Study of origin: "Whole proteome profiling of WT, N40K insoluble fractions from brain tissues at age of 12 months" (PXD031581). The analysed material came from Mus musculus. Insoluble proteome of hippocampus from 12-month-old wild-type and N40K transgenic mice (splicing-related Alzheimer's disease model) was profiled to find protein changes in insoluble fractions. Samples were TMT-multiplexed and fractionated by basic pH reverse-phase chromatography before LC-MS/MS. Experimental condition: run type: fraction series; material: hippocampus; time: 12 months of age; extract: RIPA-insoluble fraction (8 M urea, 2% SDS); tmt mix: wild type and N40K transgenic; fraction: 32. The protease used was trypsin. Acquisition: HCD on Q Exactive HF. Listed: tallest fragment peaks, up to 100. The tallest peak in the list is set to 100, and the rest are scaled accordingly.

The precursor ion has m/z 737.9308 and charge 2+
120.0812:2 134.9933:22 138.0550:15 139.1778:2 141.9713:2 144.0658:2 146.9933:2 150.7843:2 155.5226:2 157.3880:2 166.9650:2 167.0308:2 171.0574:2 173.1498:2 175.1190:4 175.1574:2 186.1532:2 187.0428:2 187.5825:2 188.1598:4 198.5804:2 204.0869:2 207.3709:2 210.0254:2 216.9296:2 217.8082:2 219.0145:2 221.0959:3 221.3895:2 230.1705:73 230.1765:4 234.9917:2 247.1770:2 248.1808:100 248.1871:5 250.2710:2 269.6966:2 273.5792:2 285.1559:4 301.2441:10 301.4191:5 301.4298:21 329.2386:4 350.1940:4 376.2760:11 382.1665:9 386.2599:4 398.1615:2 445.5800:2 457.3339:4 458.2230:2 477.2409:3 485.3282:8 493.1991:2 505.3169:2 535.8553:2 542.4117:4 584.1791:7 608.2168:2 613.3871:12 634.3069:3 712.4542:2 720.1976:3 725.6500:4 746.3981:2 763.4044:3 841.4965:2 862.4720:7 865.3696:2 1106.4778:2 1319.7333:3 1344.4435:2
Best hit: (+229.16)-VGVQVEEEK(+229.16) (confidence 0.99)
Modified residues: a TMT 6/10/11-plex tag on the N-terminus and a TMT 6/10/11-plex tag on K9 | Theoretical neutral mass: 1473.8445 Da | Precursor mass error: +1.8 ppm | Cleavages seen: 8 of 8 | From protein: Disks large-associated protein 1 (Dlgap1, Q9D415) | Protein positions: 692-700 | Species: Mus musculus | Neutral mass: 1473.847 Da | Specificity: one end was not made by the enzyme
What each peak is: 230.1705 (cleaved tag) | 613.3871 (b4) | 376.2760 (y1) | 301.2441 (a1) | 485.3282 (b3) | 862.4720 (y5) | 329.2386 (b1) | 457.3339 (a3) | 386.2599 (b2) | 763.4044 (y4) | 505.3169 (y2) | 841.4965 (b6) | 712.4542 (b5)